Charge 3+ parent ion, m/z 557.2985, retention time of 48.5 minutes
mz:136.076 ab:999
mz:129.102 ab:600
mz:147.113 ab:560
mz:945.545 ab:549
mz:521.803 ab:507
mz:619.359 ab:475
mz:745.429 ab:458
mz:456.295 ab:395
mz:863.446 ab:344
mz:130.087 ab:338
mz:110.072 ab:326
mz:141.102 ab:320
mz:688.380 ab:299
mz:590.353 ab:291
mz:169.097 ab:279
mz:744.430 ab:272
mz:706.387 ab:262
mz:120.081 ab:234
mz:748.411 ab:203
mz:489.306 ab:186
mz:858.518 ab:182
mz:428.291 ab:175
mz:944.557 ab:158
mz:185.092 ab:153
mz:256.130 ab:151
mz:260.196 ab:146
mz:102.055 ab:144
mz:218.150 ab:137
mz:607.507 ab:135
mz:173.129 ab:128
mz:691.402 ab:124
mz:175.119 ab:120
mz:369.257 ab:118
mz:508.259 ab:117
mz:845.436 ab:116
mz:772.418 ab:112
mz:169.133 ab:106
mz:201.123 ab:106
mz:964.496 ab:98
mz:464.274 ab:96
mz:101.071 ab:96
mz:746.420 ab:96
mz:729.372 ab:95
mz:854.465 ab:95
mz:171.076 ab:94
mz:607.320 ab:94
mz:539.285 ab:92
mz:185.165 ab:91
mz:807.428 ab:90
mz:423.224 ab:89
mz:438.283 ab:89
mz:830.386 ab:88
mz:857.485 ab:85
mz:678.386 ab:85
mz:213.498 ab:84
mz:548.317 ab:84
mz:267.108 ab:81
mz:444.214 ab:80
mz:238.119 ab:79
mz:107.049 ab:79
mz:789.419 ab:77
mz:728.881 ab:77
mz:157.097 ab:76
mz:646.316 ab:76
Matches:
* RLVSYSTN[Deamidated]GTTSALAK - 0.99
PTMs: deamidation on N8; Formula: C71H120N20O26; Calculated mass: 1668.8683 Da; Share of listed intensity explained: 48%; Backbone bonds with an ion: 11 of 15; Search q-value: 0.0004; Protein match: NAD(+) hydrolase SARM1 (Sarm1, Q6PDS3); Protein positions: 376-391; Residues whose order the peaks leave open: R1-V3, S12-L14
Labelled peaks: 129.102 y1-18, 130.087 y1-17, 136.076 immonium Y, 147.113 y1, 201.123 y2-17, 218.150 y2, 369.257 b3, 423.224 y9-18(2+), 438.283 b4-18, 456.295 b4, 489.306 y5, 590.353 y6, 619.359 b5, 688.380 b6-18, 691.402 y7, 706.387 b6, 748.411 y8, 789.419 b7-18, 807.428 b7, 845.436 y9-18, 863.446 y9, 964.496 y10

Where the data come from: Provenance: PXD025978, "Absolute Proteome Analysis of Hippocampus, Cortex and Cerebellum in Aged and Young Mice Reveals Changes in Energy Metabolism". The sample derives from Mus musculus. Sample conditions: strain: C57BL/10J; extract: SDS lysate, MED FASP LysC and trypsin digest. Proteins were digested with trypsin. The mass spectrometer used was Q Exactive HF, with HCD as the fragmentation method.